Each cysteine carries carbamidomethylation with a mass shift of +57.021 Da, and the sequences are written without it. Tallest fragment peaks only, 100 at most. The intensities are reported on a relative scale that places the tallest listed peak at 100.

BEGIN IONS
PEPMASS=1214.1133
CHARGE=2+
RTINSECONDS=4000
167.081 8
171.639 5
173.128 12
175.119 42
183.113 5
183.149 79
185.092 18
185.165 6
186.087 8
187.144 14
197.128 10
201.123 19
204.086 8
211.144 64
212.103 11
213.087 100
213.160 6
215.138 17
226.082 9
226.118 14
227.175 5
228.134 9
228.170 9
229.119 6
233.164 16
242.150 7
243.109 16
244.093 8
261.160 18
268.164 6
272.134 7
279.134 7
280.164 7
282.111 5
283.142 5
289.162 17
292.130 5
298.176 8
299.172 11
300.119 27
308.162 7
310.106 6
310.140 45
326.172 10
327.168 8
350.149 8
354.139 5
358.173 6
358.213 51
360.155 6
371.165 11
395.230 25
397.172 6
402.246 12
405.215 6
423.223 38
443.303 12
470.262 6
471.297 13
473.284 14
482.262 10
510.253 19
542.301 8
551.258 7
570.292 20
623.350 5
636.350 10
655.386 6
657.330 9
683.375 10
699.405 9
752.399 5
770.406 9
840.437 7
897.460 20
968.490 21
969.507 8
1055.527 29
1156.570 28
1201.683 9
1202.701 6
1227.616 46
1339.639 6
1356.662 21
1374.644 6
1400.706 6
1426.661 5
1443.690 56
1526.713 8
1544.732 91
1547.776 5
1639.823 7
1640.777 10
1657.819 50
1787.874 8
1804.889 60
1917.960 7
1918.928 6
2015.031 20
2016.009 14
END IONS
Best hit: ISPDPIFLTSEATSAGGFYAINR, probability 0.99
Mods: none
Precursor mass error: +0.1 ppm
Matched intensity: 79%
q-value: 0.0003
Interpreted peaks: 175.119 y1 +R | 289.162 y2 +N | 402.246 y3 +I | 473.284 y4 +A | 636.350 y5 +Y | 840.437 y7 +GF | 897.460 y8 +G | 968.490 y9 +A | 1055.527 y10 +S | 1156.570 y11 +T | 1227.616 y12 +A | 1356.662 y13 +E | 1443.690 y14 +S | 1544.732 y15 +T | 1657.819 y16 +L | 1804.889 y17 +F | 1917.960 y18 +I | 2015.031 y19 +P | 201.123 b2 +IS | 298.176 b3 +P | 510.253 b5 +DP | 623.350 b6 +I | 770.406 b7 +F | 272.134 y2-17 | 1339.639 y13-17 | 1426.661 y14-17 | 1526.713 y15-18 | 1639.823 y16-18 | 1640.777 y16-17 | 1787.874 y17-17 | 183.113 b2-18 | 280.164 b3-18 | 752.399 b7-18 | 173.128 a2 | 482.262 a5 | 167.081 SP-18 internal | 183.149 PI-28 internal | 185.092 SP internal | 186.087 AGG internal | 187.144 LT-28 internal | 197.128 LT-18 internal | 211.144 PI internal | 213.087 PD internal | 215.138 LT internal | 228.134 IN internal | 233.164 IF-28 internal | 261.160 IF internal | 282.111 SPD-18 internal | 299.172 AIN internal | 300.119 SPD internal | 310.140 PDP internal | 326.172 DPI internal | 358.213 PIF internal | 397.172 SPDP internal | 423.223 PDPI internal | 471.297 PIFL internal | 570.292 PDPIF internal | 683.375 PDPIFL internal

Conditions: Proteins were digested with trypsin. The fragments were produced by HCD.